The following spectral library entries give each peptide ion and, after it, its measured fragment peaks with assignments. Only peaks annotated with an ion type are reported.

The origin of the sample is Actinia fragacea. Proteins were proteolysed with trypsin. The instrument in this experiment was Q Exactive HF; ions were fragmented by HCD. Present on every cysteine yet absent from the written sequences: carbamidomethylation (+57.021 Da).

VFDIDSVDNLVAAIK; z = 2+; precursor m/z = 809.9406
[
362.171, 100 b3;
219.150, 72 a2;
120.081, 54 imm. F;
1144.620, 51 y11;
247.145, 37 b2;
402.271, 35 y4;
843.493, 28 y8;
1029.594, 27 y10;
1372.732, 25 y13;
201.124, 23 int. DI-CO;
263.103, 17 int. FD;
147.113, 14 y1;
501.340, 13 y5;
331.235, 13 y3;
1257.705, 13 y12;
942.562, 13 y9;
728.467, 11 y7;
229.119, 9 int. DI;
260.197, 8 y2;
344.145, 7 int. DID;
491.214, 7 int. FDID;
130.087, 6 y1-NH3;
343.161, 5 int. DNL;
442.230, 5 int. VDNL;
129.103, 5 y1-H2O;
614.424, 5 y6;
235.108, 4 int. FD-CO;
376.186, 4 int. FDI
]
Certainty: 0.99

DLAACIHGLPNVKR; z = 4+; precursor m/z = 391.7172
[
201.124, 100 a2;
460.775, 32 y8(2+);
613.378, 31 y5;
115.087, 22 int. AA-CO;
307.193, 20 y5(2+);
110.072, 18 imm. H;
783.484, 17 y7;
175.119, 15 y1;
597.331, 15 y10(2+);
229.119, 14 b2;
422.238, 13 y11(3+);
632.851, 12 y11(2+);
133.043, 12 imm. C(cam);
143.082, 9 int. AA;
516.326, 8 y4;
920.541, 8 y8;
303.113, 7 int. AAC;
232.075, 7 int. AC;
398.892, 6 y10(3+) iso1;
398.558, 6 y10(3+);
303.214, 6 y2;
308.173, 6 int. IHG
]
Certainty: 0.99